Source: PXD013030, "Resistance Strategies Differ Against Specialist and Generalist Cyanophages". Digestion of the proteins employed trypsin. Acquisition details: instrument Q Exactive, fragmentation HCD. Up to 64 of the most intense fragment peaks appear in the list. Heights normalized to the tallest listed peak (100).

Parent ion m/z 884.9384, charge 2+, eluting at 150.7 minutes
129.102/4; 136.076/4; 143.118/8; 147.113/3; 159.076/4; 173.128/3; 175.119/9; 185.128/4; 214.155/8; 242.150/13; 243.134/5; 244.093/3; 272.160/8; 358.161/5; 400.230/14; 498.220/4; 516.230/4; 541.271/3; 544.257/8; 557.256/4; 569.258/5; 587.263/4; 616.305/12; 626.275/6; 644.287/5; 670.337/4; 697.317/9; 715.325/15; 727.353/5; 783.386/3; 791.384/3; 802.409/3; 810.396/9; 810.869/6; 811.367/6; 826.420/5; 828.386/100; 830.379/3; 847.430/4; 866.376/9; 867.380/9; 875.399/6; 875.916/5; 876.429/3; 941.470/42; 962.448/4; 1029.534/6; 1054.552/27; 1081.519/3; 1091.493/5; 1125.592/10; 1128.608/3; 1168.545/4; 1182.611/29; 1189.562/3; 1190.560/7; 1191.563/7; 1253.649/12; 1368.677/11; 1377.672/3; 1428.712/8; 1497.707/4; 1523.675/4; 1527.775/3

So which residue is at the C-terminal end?
That is arginine (R).

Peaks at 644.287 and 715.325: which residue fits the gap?
Here the gap is 71.038, a match for alanine (A) with its residue mass of 71.037.

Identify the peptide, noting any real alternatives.
SALEDAGALLPDSEPQR
Conf.: firm, 99%

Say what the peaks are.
{"b2": 159.076, "y1": 175.119, "internal-AL": 185.128, "internal-GAL": 242.150, "internal-LE": 243.134, "internal-DAG": 244.093, "b3": 272.160, "internal-LED": 358.161, "y3": 400.230, "b5-H2O": 498.220, "b5": 516.230, "b6-H2O": 569.258, "b6": 587.263, "y5": 616.305, "b7-H2O": 626.275, "b7": 644.287, "b8-H2O": 697.317, "b8": 715.325, "b9-H2O": 810.396, "y7": 828.386, "prec-NH3++": 876.429, "y8": 941.470, "y9": 1054.552, "y10": 1125.592, "y11": 1182.611, "y12": 1253.649, "y13": 1368.677, "y14": 1497.707}